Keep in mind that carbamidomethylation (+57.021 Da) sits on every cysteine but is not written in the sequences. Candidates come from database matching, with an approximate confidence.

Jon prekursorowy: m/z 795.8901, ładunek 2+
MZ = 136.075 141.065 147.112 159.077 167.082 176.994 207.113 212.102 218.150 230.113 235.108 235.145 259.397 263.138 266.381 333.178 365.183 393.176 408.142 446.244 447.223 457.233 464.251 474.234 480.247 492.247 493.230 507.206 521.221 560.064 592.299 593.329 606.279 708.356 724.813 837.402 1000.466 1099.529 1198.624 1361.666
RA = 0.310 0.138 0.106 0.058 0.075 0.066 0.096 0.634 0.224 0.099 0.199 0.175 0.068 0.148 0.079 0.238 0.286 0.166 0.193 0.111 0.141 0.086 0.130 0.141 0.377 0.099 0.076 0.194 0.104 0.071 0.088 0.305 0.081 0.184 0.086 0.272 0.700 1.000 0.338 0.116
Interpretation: GTAYVVYEDIFDAK 99%
Theoretical neutral mass: 1589.7613 Da; Error: +2.7 ppm; Cleavages seen: 12 of 13; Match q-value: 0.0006; Species: Homo sapiens; Precursor neutral mass: 1589.766 Da; Residues the ladder does not order: G1-T2
Identified fragments:
immonium Y	136.075
b2-H2O	141.065
y1	147.112
b2	159.077
int(AY-CO)	207.113
b3-H2O	212.102
y2	218.150
b3	230.113
int(AY)	235.108
int(YV-CO)	235.145
int(YV)	263.138
y3	333.178
a4	365.183
b4	393.176
int(YED)	408.142
int(IFDA)	447.223
a5	464.251
b5-H2O	474.234
y4	480.247
b5	492.247
int(VYED)	507.206
int(YEDI)	521.221
y5	593.329
y6	708.356
y7	837.402
y8	1000.466
y9	1099.529
y11	1361.666

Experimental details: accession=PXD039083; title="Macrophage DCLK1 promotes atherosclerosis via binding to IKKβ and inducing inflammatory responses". Organism: Homo sapiens. Recorded for this sample: strain: HEK293T; material: cell lysate immunoprecipitate; genotype: Flag-DCLK1 overexpression; extract: co-immunoprecipitation. Protease used: trypsin. Run on Q Exactive Plus, fragmented with HCD.